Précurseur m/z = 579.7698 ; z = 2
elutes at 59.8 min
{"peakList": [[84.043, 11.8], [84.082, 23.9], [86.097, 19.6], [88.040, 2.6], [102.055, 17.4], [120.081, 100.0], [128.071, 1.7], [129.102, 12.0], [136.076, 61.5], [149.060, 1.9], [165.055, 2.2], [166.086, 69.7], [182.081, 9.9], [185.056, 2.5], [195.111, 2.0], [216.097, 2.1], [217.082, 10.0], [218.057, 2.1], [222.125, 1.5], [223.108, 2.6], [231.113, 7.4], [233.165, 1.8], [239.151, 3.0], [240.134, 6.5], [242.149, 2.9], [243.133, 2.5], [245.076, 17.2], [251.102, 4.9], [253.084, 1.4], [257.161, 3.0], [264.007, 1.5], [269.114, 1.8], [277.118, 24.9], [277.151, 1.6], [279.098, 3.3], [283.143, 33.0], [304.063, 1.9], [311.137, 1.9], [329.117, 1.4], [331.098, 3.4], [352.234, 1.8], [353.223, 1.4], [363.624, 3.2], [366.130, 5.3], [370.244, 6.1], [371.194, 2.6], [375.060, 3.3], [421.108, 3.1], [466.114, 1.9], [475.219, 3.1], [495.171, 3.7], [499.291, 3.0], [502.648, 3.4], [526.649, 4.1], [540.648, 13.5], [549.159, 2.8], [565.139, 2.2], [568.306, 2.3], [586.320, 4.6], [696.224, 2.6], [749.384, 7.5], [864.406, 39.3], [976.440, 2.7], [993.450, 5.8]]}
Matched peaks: y1 at 166.086 | b2 at 257.161 | b3 at 370.244 | b4 at 499.291 | b5 at 586.320 | b6 at 749.384 | b7 at 864.406 | b8 at 993.450 | y2-H2O at 277.118 | b2-H2O at 239.151 | b2-NH3 at 240.134 | b3-H2O at 352.234 | b3-NH3 at 353.223 | b5-H2O at 568.306 | int(ES) at 217.082 | int(SY-CO) at 223.108 | int(QL) at 242.149 | int(LE) at 243.133 | int(DE) at 245.076 | int(SY) at 251.102 | int(YD) at 279.098 | int(SYD) at 366.130 | int(QLE) at 371.194 | int(ESYD) at 495.171 | imm(E-H2O) at 84.043 | imm(K-NH3) at 84.082 | imm(L/I) at 86.097 | imm(D) at 88.040 | imm(E) at 102.055 | imm(F) at 120.081 | imm(Y) at 136.076
Assignment: KQLESYDEF
Est. probability: 99%
Modified residues: none | Chemical formula: C52H75N11O19 | Monoisotopic mass: 1157.5241 Da | Error: +0.8 ppm | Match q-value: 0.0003 | Order not shown by the fragments: K1-Q2

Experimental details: Source species: Homo sapiens. Sample details: extract: MHC class I immunoprecipitated peptides. No protease was used to prepare these peptides. The mass spectrometer was orbitrap.